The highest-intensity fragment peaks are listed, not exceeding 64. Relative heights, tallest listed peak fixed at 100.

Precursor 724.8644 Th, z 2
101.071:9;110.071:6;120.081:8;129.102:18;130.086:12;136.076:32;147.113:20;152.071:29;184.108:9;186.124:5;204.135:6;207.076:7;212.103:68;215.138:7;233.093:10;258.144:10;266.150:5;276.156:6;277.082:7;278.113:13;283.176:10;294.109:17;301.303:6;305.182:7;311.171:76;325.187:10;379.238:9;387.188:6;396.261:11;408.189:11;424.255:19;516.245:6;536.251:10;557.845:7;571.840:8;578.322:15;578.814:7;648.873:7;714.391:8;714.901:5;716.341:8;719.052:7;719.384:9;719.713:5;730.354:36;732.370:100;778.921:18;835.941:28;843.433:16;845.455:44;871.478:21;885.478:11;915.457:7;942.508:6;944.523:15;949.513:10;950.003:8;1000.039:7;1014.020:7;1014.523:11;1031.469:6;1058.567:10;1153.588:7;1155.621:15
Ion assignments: no ion series assigned
Candidates: none found

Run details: organism=Mus musculus. Sample conditions: strain: C57BL/10J; extract: SDS lysate, MED FASP LysC and trypsin digest. Digestion: trypsin. Precursors were fragmented using HCD; instrument: Q Exactive HF.